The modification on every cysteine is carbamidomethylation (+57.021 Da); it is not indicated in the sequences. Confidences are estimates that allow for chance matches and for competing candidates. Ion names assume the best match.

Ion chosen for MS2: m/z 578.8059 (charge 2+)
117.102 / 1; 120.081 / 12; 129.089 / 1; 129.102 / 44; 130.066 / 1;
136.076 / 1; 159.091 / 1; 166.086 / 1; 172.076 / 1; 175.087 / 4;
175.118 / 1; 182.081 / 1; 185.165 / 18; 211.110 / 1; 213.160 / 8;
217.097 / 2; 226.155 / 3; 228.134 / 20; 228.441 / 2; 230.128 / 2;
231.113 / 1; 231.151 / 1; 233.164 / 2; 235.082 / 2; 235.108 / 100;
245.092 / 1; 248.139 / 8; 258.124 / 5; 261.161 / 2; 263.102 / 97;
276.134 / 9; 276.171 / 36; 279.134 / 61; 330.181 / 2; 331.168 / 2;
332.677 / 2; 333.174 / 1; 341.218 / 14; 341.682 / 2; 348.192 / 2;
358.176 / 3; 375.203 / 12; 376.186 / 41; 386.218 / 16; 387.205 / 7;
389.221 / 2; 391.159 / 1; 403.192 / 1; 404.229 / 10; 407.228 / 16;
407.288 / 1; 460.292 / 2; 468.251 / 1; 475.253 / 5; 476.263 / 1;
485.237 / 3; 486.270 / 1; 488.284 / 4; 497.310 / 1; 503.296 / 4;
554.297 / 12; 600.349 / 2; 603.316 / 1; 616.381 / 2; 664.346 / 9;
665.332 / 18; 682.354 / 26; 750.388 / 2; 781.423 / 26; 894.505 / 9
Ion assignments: {"182.081": "y1+", "279.134": "y2+", "407.228": "y3+", "554.297": "y4+", "682.354": "y5+", "341.682": "y5++", "781.423": "y6+", "894.505": "y7+", "263.102": "b2+", "376.186": "b3+", "475.253": "b4+", "603.316": "b5+", "750.388": "b6+", "389.221": "y3-H2O+", "665.332": "y5-NH3+", "245.092": "b2-H2O+", "358.176": "b3-H2O+", "235.108": "a2+", "348.192": "a3+", "185.165": "internal-LV-CO", "213.160": "internal-LV", "226.155": "internal-KP", "228.134": "internal-VQ", "233.164": "internal-FL-CO", "248.139": "internal-QF-CO", "261.161": "internal-FL", "276.134": "internal-QF", "276.171": "internal-FK", "341.218": "internal-LVQ", "375.203": "internal-VQF", "404.229": "internal-QFK", "488.284": "internal-FLVQ", "503.296": "internal-VQFK", "120.081": "F immonium", "136.076": "Y immonium"}
Proposed peptides:
* DFLVQFKPY, 99%
Modifications: none
Molecular formula: C58H81N11O14
Precursor error: +0.7 ppm
Share of listed intensity explained: 82%
Backbone bonds with an ion: 7 of 8
Source protein: MHC class II antigen (RT1-Bu beta, Q70RH8)
Position in protein: 17-25
Organism: Rattus norvegicus
Neutral mass: 1155.597 Da
Order not fixed by the main ion series: D1-F2

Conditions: Sample species: Rattus norvegicus. Recorded for this sample: material: decellularized polycaprolactone fiber reinforced biotube. The proteins had been digested by trypsin. Instrument: Orbitrap Fusion (fragmentation by HCD).